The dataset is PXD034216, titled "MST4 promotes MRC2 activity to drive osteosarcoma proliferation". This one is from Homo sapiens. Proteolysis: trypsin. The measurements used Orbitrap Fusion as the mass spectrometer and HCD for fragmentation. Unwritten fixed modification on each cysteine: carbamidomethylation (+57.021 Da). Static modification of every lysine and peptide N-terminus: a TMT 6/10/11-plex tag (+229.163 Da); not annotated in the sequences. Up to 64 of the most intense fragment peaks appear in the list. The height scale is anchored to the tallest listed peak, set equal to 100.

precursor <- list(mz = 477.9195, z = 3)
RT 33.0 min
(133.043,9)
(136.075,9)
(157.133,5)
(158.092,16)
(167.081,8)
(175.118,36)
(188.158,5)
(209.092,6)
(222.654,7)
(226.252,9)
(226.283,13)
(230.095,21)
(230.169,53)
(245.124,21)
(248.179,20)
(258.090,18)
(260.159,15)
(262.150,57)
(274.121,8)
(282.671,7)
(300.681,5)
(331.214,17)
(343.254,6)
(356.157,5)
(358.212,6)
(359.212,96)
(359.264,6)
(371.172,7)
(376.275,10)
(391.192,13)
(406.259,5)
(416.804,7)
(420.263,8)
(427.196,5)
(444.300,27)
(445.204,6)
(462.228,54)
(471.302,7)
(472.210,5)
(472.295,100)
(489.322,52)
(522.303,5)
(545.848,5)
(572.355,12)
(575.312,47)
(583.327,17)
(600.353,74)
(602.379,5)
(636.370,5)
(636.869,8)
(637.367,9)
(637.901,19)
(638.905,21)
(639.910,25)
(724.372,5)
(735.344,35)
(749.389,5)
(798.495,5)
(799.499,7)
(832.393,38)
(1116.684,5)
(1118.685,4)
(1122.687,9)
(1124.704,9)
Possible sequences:
1. EIQPCLAESR, probability 0.99
Mass error: -1.7 ppm; Protein: E3 ubiquitin-protein ligase BRE1B (RNF40, O75150); Residues: 886-895; Residues whose order the peaks leave open: none
Annotated peaks:
  175.118 y1
  262.150 y2
  391.192 y3
  462.228 y4
  575.312 y5
  735.344 y6
  832.393 y7
  359.212 b1
  472.295 b2
  600.353 b3
  158.092 y1-NH3
  245.124 y2-NH3
  445.204 y4-NH3
  583.327 b3-NH3
  331.214 a1
  444.300 a2
  572.355 a3
  230.095 int(PC-CO)
  258.090 int(PC)
  274.121 int(CL)
  371.172 int(PCL)
  133.043 immonium C(cam)
  230.169 cleaved tag